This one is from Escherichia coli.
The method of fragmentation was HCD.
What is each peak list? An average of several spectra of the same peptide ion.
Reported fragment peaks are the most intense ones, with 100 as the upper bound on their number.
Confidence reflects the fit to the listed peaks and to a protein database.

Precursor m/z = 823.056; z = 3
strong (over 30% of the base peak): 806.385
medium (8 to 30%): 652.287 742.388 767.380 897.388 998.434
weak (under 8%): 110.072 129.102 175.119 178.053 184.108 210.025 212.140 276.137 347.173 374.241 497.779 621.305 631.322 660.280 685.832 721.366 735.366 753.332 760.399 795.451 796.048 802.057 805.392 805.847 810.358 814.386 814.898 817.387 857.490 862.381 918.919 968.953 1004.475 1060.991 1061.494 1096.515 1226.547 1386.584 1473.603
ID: M(ox)KANAVLLHSC(cam)EVTSGTPGC(cam)YR [near certain, 99%]
Molecular formula: C102H167N31O34S3; Bonds covered: 15 of 21; Protein's organism: Escherichia coli
Peak annotations:
  110.072 H immonium
  175.119 y1
  212.140 b2-CH4SO
  276.137 b2
  347.173 b3
  497.779 b9++
  621.305 b11++
  631.322 b6
  652.287 y5
  685.832 b12++
  735.366 b13++
  753.332 y6
  810.358 y7
  817.387 precursor-NH3+++
  857.490 b8
  862.381 y15++
  897.388 y8
  918.919 y16++
  998.434 y9
  1060.991 y19++
  1061.494 y19++ isotope
  1096.515 y20++
  1226.547 y11
  1386.584 y12
  1473.603 y13